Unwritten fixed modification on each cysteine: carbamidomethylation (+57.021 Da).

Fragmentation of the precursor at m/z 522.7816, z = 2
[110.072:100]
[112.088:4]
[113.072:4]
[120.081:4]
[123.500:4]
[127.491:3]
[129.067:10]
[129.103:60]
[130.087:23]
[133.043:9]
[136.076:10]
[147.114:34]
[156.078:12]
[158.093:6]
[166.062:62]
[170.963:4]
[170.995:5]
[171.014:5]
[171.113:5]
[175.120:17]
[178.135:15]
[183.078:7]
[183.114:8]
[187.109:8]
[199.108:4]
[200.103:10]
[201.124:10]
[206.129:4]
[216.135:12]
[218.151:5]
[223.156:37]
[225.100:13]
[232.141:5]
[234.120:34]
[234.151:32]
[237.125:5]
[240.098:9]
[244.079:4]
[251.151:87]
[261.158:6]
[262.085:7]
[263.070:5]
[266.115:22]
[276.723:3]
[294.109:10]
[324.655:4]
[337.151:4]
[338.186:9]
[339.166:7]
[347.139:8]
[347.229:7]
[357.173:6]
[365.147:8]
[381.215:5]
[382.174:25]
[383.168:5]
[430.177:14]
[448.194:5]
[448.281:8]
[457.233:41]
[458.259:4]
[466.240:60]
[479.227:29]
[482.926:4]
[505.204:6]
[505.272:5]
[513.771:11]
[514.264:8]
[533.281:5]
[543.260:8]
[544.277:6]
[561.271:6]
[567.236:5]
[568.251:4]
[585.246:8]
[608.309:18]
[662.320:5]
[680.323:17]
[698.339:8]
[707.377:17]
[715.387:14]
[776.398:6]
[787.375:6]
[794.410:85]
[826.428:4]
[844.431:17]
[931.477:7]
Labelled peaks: 110.072 (immonium H), 251.151 (b2), 794.410 (y7), 466.240 (y8++), 129.103 (y1-H2O), 457.233 (y8-H2O++), 223.156 (a2), 147.114 (y1), 130.087 (y1-NH3), 608.309 (y5), 680.323 (b6-H2O), 707.377 (y6), 225.100 (internal-HS), 216.135 (y2-H2O), 513.771 (parent-H2O++), 201.124 (internal-LS), 133.043 (immonium C(cam)), 338.186 (b3), 187.109 (internal-SV), 347.139 (internal-SVC), 448.281 (y4), 698.339 (b6), 183.114 (internal-LS-H2O), 514.264 (parent-NH3++), 347.229 (y3), 262.085 (internal-CT), 931.477 (y8), 776.398 (y7-H2O), 244.079 (internal-CT-H2O)
Best candidate: LHSVCTLSK
Posterior probability: 99%
Modified residues: only the fixed ones
Calculated mass: 1043.5434 Da
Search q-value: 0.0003
Species: Homo sapiens
Neutral mass: 1043.549 Da
Residues whose order the peaks leave open: L7-S8

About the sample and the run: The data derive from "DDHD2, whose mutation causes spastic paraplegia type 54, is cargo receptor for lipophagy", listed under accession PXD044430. Species: Homo sapiens. Sample details: strain: 293T; material: cell lysate; genotype: FLAG-DDHD2 overexpression; treatment: oleic acid; extract: anti-FLAG immunoprecipitation. The enzyme used for digestion was trypsin. The mass spectrometer used was Orbitrap Fusion Lumos, with HCD as the fragmentation method.